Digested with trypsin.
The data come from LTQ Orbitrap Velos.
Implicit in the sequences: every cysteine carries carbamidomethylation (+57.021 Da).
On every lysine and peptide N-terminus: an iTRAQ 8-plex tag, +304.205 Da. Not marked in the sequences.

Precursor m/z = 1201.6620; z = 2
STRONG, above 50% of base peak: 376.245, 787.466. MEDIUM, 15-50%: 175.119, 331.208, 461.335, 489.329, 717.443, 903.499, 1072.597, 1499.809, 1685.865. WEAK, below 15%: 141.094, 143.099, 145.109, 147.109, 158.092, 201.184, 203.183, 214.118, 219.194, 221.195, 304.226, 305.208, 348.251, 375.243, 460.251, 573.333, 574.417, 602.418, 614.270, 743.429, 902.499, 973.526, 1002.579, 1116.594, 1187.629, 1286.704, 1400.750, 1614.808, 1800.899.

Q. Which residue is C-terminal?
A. Residue: arginine (R).

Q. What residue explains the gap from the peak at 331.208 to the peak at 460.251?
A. The observed gap, 129.043, agrees with the residue mass of glutamate (E), 129.043.

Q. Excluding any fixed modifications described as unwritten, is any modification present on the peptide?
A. No modifications to list.

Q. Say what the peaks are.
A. 175.12 = y1 +R, 331.21 = y3 +GV, 460.25 = y4 +E, 573.33 = y5 +I, 787.47 = y7 +TL, 902.50 = y8 +D, 973.53 = y9 +A, 1072.60 = y10 +V, 1187.63 = y11 +D, 1286.70 = y12 +V, 1400.75 = y13 +N, 1499.81 = y14 +V, 1614.81 = y15 +D, 1685.87 = y16 +A, 1800.90 = y17 +D, 376.25 = b1 +A, 489.33 = b2 +L, 602.42 = b3 +L, 717.44 = b4 +D, 903.50 = b6 +AD, 1002.58 = b7 +V, 158.09 = y1-17, 348.25 = a1, 461.34 = a2, 574.42 = a3, 214.12 = int VN

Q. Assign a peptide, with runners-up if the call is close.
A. ALLDADVNVDVADTLIEGVR
Est. probability: 99%
Also possible: n/a